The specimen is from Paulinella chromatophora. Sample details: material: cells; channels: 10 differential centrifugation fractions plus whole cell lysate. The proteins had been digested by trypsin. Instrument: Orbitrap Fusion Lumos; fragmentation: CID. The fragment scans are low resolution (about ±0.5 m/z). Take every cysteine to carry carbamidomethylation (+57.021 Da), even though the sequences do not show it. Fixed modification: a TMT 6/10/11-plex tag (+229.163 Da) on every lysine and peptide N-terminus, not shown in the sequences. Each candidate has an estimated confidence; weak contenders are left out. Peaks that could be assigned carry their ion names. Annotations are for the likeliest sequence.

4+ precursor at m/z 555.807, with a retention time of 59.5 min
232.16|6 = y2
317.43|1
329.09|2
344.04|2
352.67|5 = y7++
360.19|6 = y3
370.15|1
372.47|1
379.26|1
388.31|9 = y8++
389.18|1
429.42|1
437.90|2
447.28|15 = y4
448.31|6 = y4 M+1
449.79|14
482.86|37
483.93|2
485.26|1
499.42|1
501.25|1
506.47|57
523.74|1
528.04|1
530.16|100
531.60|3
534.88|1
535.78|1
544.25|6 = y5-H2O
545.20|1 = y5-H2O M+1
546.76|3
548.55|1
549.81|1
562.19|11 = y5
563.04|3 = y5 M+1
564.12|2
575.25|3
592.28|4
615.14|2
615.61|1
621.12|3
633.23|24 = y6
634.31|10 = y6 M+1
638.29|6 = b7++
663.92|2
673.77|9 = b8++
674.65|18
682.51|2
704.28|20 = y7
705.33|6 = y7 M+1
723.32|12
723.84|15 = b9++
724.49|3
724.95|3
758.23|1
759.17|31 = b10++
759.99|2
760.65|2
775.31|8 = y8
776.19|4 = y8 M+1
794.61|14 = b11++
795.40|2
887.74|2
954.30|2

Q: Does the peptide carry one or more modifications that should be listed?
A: Yes, the following: oxidation on M1.

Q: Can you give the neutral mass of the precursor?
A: 2219.199 Da, which is the difference m/z − 1.00728 multiplied by 4.

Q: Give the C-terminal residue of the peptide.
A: Arginine, symbol R.

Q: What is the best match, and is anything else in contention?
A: M[+15.9949]KTPLTEAVAAADSQGR
Probability: 0.98

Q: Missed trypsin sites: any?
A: 1, C-terminal to K2.

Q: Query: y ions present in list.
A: y2, y3, y4, y5, y6, y7 and y8.

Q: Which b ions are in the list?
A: b7, b8, b9, b10 and b11.